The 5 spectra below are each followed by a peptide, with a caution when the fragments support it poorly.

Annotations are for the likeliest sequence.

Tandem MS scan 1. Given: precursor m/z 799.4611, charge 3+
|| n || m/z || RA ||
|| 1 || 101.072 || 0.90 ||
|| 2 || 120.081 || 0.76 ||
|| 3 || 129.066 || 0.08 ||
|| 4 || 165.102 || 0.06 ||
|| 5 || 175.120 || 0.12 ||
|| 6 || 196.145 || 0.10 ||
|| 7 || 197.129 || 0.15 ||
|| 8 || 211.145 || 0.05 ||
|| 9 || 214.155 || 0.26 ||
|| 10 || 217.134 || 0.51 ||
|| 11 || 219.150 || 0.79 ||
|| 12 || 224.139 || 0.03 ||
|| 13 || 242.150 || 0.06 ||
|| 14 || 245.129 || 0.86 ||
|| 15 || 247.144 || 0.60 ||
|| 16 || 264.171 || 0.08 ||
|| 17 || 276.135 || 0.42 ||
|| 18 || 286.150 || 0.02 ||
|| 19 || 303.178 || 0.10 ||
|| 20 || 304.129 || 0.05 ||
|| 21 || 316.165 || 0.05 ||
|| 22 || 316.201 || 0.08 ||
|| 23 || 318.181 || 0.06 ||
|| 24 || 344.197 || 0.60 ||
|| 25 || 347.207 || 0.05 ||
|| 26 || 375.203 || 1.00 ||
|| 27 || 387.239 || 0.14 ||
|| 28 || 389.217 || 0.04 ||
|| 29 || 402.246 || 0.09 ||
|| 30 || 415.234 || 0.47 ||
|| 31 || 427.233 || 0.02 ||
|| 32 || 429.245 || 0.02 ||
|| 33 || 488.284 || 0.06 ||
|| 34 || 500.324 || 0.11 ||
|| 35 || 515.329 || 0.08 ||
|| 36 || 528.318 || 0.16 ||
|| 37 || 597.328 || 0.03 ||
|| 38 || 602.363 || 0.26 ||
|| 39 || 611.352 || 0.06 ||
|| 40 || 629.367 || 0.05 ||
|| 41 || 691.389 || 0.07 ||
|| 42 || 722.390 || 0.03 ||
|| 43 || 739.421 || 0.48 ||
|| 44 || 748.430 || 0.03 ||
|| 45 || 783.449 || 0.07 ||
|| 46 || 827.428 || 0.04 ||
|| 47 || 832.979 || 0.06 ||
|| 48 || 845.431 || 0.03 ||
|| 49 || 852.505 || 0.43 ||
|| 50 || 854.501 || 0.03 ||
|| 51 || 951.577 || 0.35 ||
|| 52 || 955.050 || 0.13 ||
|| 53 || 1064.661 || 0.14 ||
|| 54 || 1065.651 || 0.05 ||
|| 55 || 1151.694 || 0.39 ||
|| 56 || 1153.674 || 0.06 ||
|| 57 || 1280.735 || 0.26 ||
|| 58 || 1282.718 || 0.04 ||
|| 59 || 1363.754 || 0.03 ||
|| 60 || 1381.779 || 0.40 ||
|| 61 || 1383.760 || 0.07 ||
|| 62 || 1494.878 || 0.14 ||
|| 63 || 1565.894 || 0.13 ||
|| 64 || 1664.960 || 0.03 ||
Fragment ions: 175.120 [y1]; 303.178 [y2]; 402.246 [y3]; 515.329 [y4]; 602.363 [y5]; 739.421 [y6]; 852.505 [y7]; 951.577 [y8]; 1064.661 [y9]; 1151.694 [y10]; 1280.735 [y11]; 1381.779 [y12]; 691.389 [y12++]; 1494.878 [y13]; 1565.894 [y14]; 783.449 [y14++]; 1664.960 [y15]; 832.979 [y15++]; 955.050 [y17++]; 247.144 [b2]; 375.203 [b3]; 488.284 [b4]; 286.150 [y2-NH3]; 722.390 [y6-NH3]; 1363.754 [y12-H2O]; 219.150 [a2]; 347.207 [a3]; 211.145 [int. IP]; 214.155 [int. QI-CO]; 217.134 [int. PF-CO]; 242.150 [int. QI]; 245.129 [int. PF]; 276.135 [int. FQ]; 318.181 [int. FVA]; 344.197 [int. PFV]; 389.217 [int. FQI]; 415.234 [int. PFVA]; 528.318 [int. PFVAL]; 629.367 [int. PFVALT]; 101.072 [Q immonium]; 120.081 [F immonium]
Putative peptide: VFQIPFVALTESLVLHSIVQR - very high

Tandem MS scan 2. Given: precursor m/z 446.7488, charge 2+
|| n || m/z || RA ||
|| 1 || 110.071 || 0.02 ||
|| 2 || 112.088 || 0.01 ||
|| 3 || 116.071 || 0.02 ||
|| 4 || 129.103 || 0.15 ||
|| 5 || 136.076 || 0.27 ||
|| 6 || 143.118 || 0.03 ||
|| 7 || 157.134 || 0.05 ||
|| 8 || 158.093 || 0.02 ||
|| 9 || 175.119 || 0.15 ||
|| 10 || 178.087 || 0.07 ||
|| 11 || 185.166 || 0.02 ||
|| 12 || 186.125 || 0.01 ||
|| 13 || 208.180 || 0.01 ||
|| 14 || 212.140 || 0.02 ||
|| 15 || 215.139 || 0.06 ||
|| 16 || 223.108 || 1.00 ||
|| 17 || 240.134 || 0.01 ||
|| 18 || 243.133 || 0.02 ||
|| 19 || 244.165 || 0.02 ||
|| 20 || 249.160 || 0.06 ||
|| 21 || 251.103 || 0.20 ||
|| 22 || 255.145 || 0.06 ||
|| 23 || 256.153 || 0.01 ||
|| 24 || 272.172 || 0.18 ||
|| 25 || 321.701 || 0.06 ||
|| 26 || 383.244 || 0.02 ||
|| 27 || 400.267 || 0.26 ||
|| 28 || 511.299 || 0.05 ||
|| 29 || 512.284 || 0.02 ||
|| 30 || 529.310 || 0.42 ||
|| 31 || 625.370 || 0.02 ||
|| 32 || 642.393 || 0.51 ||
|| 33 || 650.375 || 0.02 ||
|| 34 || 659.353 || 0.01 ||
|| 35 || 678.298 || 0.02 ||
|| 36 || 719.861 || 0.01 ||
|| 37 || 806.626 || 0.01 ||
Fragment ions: 175.119 [y1]; 272.172 [y2]; 400.267 [y3]; 529.310 [y4]; 642.393 [y5]; 321.701 [y5++]; 251.103 [b2]; 158.093 [y1-NH3]; 255.145 [y2-NH3]; 383.244 [y3-NH3]; 511.299 [y4-H2O]; 512.284 [y4-NH3]; 256.153 [y4-H2O++]; 625.370 [y5-NH3]; 223.108 [a2]; 215.139 [int. LE-CO]; 243.133 [int. LE]; 112.088 [R-NH3 immonium]; 136.076 [Y immonium]
Putative peptide: SYLEKPR - very high

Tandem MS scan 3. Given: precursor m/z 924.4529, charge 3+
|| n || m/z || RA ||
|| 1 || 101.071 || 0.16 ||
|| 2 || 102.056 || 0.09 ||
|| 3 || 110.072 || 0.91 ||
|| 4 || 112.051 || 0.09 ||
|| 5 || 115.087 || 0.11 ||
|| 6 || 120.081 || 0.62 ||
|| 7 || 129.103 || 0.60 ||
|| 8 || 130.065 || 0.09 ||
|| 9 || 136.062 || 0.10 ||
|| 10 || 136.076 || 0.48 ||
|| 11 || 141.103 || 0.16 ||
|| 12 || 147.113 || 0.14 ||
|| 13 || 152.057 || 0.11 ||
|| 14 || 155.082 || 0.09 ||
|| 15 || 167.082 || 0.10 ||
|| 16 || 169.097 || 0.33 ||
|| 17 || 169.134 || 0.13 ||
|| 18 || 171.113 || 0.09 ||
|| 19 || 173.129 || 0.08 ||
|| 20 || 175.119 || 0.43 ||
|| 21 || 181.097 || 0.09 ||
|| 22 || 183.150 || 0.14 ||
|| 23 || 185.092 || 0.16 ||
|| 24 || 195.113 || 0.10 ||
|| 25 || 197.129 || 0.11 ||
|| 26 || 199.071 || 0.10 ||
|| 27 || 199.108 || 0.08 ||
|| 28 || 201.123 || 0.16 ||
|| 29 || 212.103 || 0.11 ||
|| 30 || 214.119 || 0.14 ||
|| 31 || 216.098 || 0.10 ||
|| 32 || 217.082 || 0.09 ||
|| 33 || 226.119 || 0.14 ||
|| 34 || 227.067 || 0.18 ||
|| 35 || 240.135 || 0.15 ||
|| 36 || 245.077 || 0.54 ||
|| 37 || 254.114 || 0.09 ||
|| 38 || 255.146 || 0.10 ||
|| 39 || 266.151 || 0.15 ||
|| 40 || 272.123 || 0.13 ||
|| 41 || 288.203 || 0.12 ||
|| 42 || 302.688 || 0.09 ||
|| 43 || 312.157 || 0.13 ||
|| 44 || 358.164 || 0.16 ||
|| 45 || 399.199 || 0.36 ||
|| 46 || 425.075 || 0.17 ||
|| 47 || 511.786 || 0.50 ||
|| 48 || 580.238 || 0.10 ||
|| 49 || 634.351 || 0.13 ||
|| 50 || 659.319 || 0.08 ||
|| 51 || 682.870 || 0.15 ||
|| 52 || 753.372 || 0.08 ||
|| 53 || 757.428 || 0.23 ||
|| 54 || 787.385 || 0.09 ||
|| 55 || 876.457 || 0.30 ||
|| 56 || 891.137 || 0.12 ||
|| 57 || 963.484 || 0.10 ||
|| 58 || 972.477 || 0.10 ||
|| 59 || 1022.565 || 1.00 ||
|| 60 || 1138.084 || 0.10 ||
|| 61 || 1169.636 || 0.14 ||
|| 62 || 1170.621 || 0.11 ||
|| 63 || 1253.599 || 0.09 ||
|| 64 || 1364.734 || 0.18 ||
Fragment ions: 175.119 [y1]; 757.428 [y7]; 1022.565 [y10]; 511.786 [y10++]; 1169.636 [y11]; 1138.084 [y22++]; 255.146 [b3-H2O]; 399.199 [b5-H3PO4]; 254.114 [int. PSS-H2O]; 266.151 [int. PPA]; 272.123 [int. PSS]; 110.072 [H immonium]; 120.081 [F immonium]
Putative peptide: SGKGS(+79.97)PPSSVSPVSMHFPPAPTTPVSR - very low or S(+79.97)GKGSPPSSVSPVSMHFPPAPTTPVSR - very low
These differ only in where the modification sits.

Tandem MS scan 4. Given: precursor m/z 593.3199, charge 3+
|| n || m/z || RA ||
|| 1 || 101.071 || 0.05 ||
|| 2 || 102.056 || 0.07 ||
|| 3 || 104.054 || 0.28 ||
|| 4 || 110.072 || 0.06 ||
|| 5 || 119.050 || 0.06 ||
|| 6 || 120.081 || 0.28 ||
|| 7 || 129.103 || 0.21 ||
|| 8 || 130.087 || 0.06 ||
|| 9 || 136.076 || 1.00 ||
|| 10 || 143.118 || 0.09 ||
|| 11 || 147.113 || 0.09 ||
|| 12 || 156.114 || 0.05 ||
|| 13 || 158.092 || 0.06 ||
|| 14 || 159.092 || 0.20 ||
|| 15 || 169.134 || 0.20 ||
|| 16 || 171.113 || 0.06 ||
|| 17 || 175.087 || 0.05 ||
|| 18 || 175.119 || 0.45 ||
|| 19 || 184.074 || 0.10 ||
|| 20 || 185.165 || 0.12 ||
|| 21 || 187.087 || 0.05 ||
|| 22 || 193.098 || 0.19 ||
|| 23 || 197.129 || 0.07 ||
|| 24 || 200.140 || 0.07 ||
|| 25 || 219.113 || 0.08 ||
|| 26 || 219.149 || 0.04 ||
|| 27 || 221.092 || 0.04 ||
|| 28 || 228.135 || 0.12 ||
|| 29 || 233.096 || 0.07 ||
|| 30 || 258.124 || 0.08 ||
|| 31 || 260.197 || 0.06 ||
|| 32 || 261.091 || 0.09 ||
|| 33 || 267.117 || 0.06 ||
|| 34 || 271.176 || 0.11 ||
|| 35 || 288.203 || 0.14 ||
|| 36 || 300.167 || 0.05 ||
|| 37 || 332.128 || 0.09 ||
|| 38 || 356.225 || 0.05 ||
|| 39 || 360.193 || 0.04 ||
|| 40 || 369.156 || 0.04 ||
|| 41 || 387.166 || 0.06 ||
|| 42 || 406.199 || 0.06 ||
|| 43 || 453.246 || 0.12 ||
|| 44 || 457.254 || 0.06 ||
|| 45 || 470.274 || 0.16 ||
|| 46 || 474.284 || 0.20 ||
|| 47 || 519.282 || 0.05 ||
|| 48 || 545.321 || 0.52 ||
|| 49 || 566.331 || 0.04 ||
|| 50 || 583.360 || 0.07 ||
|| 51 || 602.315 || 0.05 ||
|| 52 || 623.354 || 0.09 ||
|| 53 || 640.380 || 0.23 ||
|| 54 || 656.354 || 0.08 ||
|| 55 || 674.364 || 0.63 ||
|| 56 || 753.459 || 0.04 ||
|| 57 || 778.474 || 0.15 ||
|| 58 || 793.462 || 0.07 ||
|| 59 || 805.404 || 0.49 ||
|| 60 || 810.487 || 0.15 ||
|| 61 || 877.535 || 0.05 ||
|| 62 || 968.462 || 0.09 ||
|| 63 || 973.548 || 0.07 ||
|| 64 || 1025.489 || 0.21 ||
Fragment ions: 175.119 [y1]; 288.203 [y2]; 474.284 [y3]; 545.321 [y4]; 674.364 [y5]; 805.404 [y6]; 968.462 [y7]; 1025.489 [y8]; 356.225 [b3]; 470.274 [b4]; 583.360 [b5]; 640.380 [b6]; 753.459 [b7]; 810.487 [b8]; 973.548 [b9]; 158.092 [y1-NH3]; 271.176 [y2-NH3]; 457.254 [y3-NH3]; 656.354 [y5-H2O]; 453.246 [b4-NH3]; 566.331 [b5-NH3]; 623.354 [b6-NH3]; 793.462 [b8-NH3]; 143.118 [int. IG-CO]; 171.113 [int. IG]; 193.098 [int. GY-CO]; 200.140 [int. NL-CO]; 221.092 [int. GY]; 228.135 [int. NL]; 233.096 [int. ME-CO]; 258.124 [int. AW]; 261.091 [int. ME]; 332.128 [int. MEA]; 369.156 [int. EAW-H2O]; 387.166 [int. EAW]; 102.056 [E immonium]; 104.054 [M immonium]; 136.076 [Y immonium]; 159.092 [W immonium]
Putative peptide: KNLNIGLGYMEAWIR - very high

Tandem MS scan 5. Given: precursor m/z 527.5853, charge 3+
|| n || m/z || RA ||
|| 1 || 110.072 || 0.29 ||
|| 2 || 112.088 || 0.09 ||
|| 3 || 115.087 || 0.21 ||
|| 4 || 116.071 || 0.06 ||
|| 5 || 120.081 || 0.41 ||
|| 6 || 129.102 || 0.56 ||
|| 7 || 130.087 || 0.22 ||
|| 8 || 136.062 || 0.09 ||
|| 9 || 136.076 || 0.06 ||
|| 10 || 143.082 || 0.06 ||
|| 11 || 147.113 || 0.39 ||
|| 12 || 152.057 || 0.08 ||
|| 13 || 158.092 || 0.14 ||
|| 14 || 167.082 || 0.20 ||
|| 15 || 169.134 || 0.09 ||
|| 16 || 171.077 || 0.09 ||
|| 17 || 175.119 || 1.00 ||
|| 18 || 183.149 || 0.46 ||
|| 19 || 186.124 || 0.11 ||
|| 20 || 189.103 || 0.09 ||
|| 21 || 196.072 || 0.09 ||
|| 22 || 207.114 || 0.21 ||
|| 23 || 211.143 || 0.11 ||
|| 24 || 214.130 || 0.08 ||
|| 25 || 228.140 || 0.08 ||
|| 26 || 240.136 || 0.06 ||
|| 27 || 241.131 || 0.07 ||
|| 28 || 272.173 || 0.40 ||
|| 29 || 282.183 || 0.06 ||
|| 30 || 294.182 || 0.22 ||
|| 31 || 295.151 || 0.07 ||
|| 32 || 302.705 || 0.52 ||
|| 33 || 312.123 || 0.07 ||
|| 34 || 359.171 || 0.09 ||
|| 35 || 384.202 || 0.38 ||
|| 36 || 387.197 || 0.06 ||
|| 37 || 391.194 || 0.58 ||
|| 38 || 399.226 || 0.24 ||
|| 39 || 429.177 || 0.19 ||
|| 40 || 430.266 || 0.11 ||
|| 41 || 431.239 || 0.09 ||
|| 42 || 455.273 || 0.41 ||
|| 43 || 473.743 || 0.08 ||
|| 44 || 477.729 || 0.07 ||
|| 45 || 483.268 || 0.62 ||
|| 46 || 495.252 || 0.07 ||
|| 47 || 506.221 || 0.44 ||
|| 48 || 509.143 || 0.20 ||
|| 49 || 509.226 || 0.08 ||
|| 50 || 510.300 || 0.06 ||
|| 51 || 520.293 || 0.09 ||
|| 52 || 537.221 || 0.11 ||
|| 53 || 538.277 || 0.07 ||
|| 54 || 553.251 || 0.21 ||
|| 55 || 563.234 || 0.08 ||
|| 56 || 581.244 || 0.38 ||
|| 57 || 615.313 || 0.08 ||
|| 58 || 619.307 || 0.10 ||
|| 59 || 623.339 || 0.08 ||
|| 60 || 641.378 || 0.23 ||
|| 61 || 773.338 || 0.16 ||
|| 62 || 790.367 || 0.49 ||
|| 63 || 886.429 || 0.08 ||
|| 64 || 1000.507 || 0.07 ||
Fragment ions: 175.119 [y1]; 391.194 [y3]; 506.221 [y4]; 619.307 [y5]; 790.367 [y7]; 1000.507 [y9]; 214.130 [b2]; 581.244 [b5]; 158.092 [y1-NH3]; 773.338 [y7-NH3]; 886.429 [y8-NH3]; 384.202 [b4-H3PO4]; 483.268 [b5-H3PO4]; 563.234 [b5-H2O]; 553.251 [a5]; 112.088 [R-NH3 immonium]
Putative peptide: RGS(+79.97)TVPLGNLDSER - high or RGST(+79.97)VPLGNLDSER - very low
These differ only in where the modification sits.

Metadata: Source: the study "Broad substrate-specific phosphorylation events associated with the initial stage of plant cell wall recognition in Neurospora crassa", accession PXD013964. The biological source of the sample is Neurospora crassa. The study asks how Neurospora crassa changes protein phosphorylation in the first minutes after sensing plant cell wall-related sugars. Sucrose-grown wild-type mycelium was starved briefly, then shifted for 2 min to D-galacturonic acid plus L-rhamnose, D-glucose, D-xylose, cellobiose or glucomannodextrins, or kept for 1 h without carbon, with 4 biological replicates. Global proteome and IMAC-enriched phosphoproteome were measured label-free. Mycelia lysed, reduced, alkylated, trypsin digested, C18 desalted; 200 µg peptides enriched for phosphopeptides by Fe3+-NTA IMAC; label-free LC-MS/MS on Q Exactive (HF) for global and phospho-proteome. Proteolytic enzyme: trypsin.